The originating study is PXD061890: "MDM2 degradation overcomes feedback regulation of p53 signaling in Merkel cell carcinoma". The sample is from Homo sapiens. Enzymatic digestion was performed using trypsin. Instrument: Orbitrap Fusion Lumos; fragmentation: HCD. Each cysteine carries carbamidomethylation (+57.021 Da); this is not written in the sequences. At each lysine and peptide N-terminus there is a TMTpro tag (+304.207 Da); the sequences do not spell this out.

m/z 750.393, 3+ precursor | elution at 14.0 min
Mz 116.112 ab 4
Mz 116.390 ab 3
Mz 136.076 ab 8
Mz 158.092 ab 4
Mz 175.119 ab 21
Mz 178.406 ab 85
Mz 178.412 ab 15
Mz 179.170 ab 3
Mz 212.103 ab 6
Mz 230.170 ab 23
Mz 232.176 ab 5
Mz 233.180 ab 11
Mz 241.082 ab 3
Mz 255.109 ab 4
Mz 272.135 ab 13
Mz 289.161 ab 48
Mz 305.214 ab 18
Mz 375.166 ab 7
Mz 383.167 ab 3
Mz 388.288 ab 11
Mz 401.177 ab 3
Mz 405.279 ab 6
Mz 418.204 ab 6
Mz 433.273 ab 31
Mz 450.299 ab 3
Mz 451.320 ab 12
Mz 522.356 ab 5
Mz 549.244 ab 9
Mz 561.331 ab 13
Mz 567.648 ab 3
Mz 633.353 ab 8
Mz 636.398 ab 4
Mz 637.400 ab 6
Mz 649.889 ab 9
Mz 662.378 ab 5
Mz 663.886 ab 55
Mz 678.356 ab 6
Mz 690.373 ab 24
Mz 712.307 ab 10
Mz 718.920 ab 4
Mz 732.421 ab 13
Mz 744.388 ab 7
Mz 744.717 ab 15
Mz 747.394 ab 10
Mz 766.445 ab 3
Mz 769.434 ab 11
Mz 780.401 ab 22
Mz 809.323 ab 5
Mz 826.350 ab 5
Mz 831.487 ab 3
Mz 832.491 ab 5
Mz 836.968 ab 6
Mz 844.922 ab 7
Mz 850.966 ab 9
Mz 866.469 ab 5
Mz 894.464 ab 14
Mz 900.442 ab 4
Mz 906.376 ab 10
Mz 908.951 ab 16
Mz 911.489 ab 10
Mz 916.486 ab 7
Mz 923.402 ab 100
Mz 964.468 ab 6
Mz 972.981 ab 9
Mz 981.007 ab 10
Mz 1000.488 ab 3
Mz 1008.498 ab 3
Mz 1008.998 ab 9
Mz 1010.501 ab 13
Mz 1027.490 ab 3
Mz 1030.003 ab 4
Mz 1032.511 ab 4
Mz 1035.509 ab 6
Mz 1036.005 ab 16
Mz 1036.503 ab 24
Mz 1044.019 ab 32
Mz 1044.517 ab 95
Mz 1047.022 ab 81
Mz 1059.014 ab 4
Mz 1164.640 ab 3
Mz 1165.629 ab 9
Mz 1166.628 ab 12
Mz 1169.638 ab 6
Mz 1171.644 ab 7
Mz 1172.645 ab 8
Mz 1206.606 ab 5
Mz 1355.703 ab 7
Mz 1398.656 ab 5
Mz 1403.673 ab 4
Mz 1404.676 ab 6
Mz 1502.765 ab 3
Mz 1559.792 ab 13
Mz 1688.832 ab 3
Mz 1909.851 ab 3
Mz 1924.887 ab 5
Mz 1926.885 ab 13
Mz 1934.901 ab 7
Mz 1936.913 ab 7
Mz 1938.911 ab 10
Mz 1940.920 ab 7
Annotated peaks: 136.076: Y immonium, 158.092: y1-NH3, 175.119: y1, 212.103: internal-PN, 272.135: y2-NH3, 289.161: y2, 305.214: cleaved tag, 375.166: internal-PNY, 401.177: y3-NH3, 405.279: a1, 418.204: y3, 433.273: b1, 549.244: y4, 561.331: b2, 637.400: internal-GFK, 662.378: a3, 663.886: b6(2+), 678.356: y8(2+), 690.373: b3, 712.307: y5, 744.388: precursor-H2O(3+), 744.717: precursor-NH3(3+), 747.394: b4, 766.445: internal-EGFK, 769.434: b8(2+), 780.401: y10(2+), 809.323: y6-NH3, 826.350: y6, 844.922: y11(2+), 850.966: b9(2+), 866.469: a5, 894.464: b5, 900.442: y12-NH3(2+), 906.376: y7-NH3, 908.951: y12(2+), 916.486: b10(2+), 923.402: y7, 981.007: b11(2+), 1355.703: y8, 1502.765: y9, 1559.792: y10, 1688.832: y11
ID: QQEGFKPNYMENR
Confidence: 99%
Competing matches: none
PTMs: only the fixed ones
Explained intensity: 46%
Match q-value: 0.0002
Taxon: Homo sapiens
Stretches of unproven order: none